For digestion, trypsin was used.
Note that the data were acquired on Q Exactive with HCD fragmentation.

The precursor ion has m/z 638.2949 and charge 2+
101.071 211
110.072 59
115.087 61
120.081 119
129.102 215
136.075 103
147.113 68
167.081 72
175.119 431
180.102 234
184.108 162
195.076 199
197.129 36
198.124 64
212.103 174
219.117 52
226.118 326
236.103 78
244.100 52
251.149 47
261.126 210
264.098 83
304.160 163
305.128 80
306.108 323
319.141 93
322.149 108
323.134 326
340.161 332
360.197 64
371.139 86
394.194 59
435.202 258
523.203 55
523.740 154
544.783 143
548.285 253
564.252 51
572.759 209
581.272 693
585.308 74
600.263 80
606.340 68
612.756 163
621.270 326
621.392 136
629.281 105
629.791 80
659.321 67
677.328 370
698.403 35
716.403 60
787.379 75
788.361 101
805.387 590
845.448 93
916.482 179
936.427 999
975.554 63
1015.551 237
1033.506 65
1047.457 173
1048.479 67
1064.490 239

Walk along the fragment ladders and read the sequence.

Taking the precursor at m/z 638.2949 with its charge of 2+, we get a neutral mass of 1274.575 Da.

y series from the C-terminal end, starting value H2O + H+ (19.018):
y1 175.119: +156.101 = R
y2 304.160: +129.041 = E
y3 435.202: +131.042 = M
y4 548.285: +113.083 = L/I
y5 677.328: +129.043 = E
y6 805.387: +128.059 = Q
y7 936.427: +131.040 = M
y8 1064.490: +128.063 = Q
Remaining mass between the last y ion and MH+: 211.09 = a gap consistent with N + P

Here is the b series, read from the N-terminus and starting from a proton (1.007):
b2 212.103: +211.096 = a gap consistent with N + P
b3 340.161: +128.058 = Q

Reading, N- to C-terminus: <211.096>QMQELMER (unresolved stretches are given as masses). Read L as L or I.

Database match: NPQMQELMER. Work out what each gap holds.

211.096 Da is NP, whose residues add up to 211.096.
Total: 1274.575 Da calculated, 1274.575 Da from the precursor.

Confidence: secure
Fragment assignments: 175.119 = y1; 304.160 = y2; 435.202 = y3; 548.285 = y4; 677.328 = y5; 805.387 = y6; 936.427 = y7; 1064.490 = y8; 581.272 = y9²⁺; 212.103 = b2; 340.161 = b3; 659.321 = y5-H2O; 787.379 = y6-H2O; 788.361 = y6-NH3; 394.194 = y6-H2O²⁺; 1047.457 = y8-NH3; 523.740 = y8-H2O²⁺; 572.759 = y9-NH3²⁺; 195.076 = b2-NH3; 322.149 = b3-H2O; 323.134 = b3-NH3; 184.108 = a2; 198.124 = internal PQ-CO; 226.118 = internal PQ; 101.071 = Imm-Q